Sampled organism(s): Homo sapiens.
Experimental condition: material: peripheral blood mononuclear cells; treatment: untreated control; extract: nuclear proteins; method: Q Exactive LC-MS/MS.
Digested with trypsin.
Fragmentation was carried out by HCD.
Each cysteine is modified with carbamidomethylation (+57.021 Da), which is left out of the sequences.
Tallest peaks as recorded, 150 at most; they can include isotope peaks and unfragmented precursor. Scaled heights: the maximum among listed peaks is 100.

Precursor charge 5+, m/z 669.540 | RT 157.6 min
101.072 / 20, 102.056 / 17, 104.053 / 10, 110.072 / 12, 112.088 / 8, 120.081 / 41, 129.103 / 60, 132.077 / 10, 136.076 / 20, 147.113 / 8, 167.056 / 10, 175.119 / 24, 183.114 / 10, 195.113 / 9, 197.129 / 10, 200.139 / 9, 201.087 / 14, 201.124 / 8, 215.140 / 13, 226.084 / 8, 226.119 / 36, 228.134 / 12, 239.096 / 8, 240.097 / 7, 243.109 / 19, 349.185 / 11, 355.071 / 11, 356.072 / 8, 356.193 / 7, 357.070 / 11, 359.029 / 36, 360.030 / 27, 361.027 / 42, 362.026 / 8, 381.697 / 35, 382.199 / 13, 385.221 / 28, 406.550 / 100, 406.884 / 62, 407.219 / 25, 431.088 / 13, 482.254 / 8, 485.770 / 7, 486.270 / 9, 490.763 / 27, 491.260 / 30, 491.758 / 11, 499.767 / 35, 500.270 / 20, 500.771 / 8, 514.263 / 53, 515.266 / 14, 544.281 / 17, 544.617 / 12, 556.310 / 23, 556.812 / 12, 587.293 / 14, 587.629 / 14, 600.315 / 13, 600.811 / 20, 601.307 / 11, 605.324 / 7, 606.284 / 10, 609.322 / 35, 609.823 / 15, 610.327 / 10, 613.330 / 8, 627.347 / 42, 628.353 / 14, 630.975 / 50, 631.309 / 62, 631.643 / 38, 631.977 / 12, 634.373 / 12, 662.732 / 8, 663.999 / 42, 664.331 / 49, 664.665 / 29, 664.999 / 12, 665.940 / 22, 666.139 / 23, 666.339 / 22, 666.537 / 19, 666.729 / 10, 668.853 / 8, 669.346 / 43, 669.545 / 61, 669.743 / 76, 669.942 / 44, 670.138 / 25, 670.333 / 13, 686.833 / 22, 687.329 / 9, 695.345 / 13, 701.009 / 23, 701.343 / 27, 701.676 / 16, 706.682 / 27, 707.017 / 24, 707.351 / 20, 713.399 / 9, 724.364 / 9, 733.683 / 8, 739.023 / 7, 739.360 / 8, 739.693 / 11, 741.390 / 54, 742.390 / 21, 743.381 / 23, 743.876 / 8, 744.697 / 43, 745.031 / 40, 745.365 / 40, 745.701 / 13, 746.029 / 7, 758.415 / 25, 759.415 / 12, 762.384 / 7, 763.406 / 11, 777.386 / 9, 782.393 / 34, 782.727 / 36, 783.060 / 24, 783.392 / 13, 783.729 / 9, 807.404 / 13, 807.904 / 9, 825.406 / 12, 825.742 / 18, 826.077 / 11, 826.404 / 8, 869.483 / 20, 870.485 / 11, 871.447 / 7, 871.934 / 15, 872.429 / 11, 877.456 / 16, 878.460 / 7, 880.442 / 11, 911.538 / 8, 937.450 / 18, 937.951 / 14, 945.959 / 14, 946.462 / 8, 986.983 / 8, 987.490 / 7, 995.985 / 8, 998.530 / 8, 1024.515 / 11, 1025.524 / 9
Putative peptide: RIDEINKELNQVMEQLGDARIDRQESSR selected as M+1
Assignment confidence: 50%
Close rivals: RIDEINKELNQ[Deamidated]VMEQLGDARIDRQESSR, 35%; anything else, 15%
Taxon: Homo sapiens
Peak annotations (first sequence): 406.550: y10+++; 669.743: precursor^5 iso2; 631.309: y16+++ iso1; 406.884: y10+++ iso1; 669.545: precursor^5 iso1; 741.390: b6; 514.263: b4; 630.975: y16+++; 664.331: y17+++ iso1; 669.942: precursor^5 iso3; 669.346: precursor^5; 744.697: y19+++; 627.347: b5; 663.999: y17+++; 745.365: y19+++ iso2; 745.031: y19+++ iso1; 631.643: y16+++ iso2; 782.727: y20+++ iso1; 381.697: y6++; 499.767: b8++; 609.322: y10++; 782.393: y20+++; 491.260: b8-H2O++ iso1; 664.665: y17+++ iso2; 385.221: b3; 706.682: y18+++; 490.763: b8-H2O++; 407.219: y10+++ iso2; 783.060: y20+++ iso2; 707.017: y18+++ iso1; 175.119: y1; 743.381: y13-NH3++; 556.310: b9++; 666.139: precursor-NH3^5 iso1; 666.339: precursor-NH3^5 iso2; 686.833: y12-NH3++; 665.940: precursor-NH3^5; 742.390: b6 iso1; 707.351: y18+++ iso2; 869.483: b7; 500.270: b8++ iso1; 101.072: immonium Q; 600.811: y10-NH3++; 243.109: int NQ; 666.537: precursor-NH3^5 iso3; 937.450: y16-NH3++; 825.742: y21+++ iso1; 544.281: y14+++; 102.056: immonium E; 609.823: y10++ iso1; 871.934: y15-NH3++; 945.959: y16++; 587.629: y15+++ iso1; 587.293: y15+++; 515.266: b4 iso1; 628.353: b5 iso1; 937.951: y16-NH3++ iso1; 382.199: y6++ iso1; 807.404: y14-NH3++; 695.345: y12++; 745.701: y19+++ iso3; 600.315: y10-H2O++; 783.392: y20+++ iso3; 556.812: b9++ iso1; 631.977: y16+++ iso3; 544.617: y14+++ iso1; 228.134: int IN; 664.999: y17+++ iso3; 825.406: y21+++; 601.307: y10-NH3++ iso1; 349.185: y3; 826.077: y21+++ iso2; 872.429: y15-NH3++ iso1; 880.442: y15++; 491.758: b8-H2O++ iso2; 870.485: b7 iso1; 610.327: y10++ iso2; 104.053: immonium M; 606.284: y5; 807.904: y14-NH3++ iso1; 486.270: a4; 713.399: a6; 200.139: int IN-CO; 724.364: b6-NH3; 687.329: y12-NH3++ iso1; 998.530: b8; 946.462: y16++ iso1; 986.983: y17-NH3++; 112.088: immonium R-NH3; 500.771: b8++ iso2; 826.404: y21+++ iso3; 613.330: b10++; 987.490: y17-NH3++ iso1; 762.384: y6; 356.193: int LNQ